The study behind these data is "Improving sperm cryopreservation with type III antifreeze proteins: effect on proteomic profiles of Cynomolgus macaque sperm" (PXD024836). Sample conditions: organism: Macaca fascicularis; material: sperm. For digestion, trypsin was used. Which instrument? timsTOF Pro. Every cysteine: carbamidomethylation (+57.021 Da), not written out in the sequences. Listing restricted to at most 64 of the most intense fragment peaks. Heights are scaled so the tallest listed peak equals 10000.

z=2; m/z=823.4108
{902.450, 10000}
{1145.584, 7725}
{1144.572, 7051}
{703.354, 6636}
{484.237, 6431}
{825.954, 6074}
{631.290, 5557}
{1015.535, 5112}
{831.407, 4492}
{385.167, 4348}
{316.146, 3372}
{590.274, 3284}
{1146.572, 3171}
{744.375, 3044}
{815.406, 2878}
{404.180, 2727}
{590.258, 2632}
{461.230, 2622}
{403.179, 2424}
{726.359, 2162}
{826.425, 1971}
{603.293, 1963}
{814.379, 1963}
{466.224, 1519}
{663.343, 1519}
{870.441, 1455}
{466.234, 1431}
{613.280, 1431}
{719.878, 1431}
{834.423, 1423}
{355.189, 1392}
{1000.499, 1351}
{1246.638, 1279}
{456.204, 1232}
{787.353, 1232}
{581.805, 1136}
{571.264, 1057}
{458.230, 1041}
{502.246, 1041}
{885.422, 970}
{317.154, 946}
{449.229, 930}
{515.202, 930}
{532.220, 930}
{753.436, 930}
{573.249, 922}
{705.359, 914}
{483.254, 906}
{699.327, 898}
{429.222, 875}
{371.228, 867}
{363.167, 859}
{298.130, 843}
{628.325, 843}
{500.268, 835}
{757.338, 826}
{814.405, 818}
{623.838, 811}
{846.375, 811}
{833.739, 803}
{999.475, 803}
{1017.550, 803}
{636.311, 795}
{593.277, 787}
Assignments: 461.230 y4 | 590.274 y5 +E | 703.354 y6 +L | 831.407 y7 +Q | 902.450 y8 +A | 1015.535 y9 +L | 1144.572 y10 +E | 316.146 b3 +SVE | 403.179 b4 +S | 502.246 b5 +V | 631.290 b6 +E | 744.375 b7 +L | 815.406 b8 +A | 573.249 y5-NH3 | 814.379 y7-NH3 | 885.422 y8-NH3 | 385.167 b4-H2O | 484.237 b5-H2O | 613.280 b6-H2O | 726.359 b7-H2O | 603.293 a6 | 814.405 precursor-H2O 2+ | 1145.584 y10 isotope
Match: SVESVELAQLEENAK
Probability: 99%
Could also be: -
Molecular formula: C69H116N18O28
Calculated mass: 1644.8206 Da
Mass error: -8.3 ppm
Intensity explained: 61%
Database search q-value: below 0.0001
Observed mass: 1644.807 Da
Order taken from the database: S1-E3, E12-K15